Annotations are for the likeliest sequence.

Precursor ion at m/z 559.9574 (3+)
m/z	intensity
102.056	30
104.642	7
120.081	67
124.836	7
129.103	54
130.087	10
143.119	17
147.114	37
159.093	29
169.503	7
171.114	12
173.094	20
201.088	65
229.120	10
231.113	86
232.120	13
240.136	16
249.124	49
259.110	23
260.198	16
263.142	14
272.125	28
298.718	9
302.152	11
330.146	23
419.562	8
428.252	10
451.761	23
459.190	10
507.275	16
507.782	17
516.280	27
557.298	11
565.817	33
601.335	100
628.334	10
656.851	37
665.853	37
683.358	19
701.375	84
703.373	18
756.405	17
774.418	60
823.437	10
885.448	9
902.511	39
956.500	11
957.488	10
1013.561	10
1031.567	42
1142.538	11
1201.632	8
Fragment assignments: y(1) +K 147.114 | y(2) +L 260.198 | y(5) +EQW 703.373 | y(6) +A 774.418 | y(7) +K 902.511 | y(7)^2 451.761 | y(8) +E 1031.567 | y(8)^2 516.280 | y(9)^2 +V 565.817 | y(10)^2 +A 601.335 | y(11)^2 +E 665.853 | y(12)^2 +A 701.375 | y(1)-H2O 129.103 | y(1)-NH3 130.087 | y(6)-H2O 756.405 | y(8)-H2O^2 507.275 | y(11)-H2O^2 656.851 | b(2)-H2O 259.110 | b(3)-H2O 330.146 | b(4)-H2O 459.190 | a(1) 102.056 | a(2) 249.124 | int(AV-CO) 143.119 | int(AV) 171.114 | int(AE-CO) 173.094 | int(AE) 201.088 | int(VE) 229.120 | int(AEA) 272.125 | int(AVEK) 428.252 | immonium F 120.081 | immonium W 159.093
Proposed sequence: EFAEAVEKAEQWLK, probability 0.99
Mods: none | Formula: C77H116N18O24 | Theoretical neutral mass: 1676.8410 Da | Error: +5.6 ppm | Bond coverage: 10 of 13 | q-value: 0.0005 | Order taken from the database: E1-F2, E10-W12

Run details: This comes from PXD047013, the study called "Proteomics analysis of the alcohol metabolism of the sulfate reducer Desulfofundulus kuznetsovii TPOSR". Organism of origin: Desulfofundulus sp. TPOSR. Conditions of this sample: strain: TPOSR (DSM 110707); genome: GCF_011393055.1; material: cells; treatment: methanol (20 mM) as electron donor; time: mid-exponential phase. The enzyme used for digestion was trypsin. These are HCD spectra acquired on Orbitrap Exploris 480.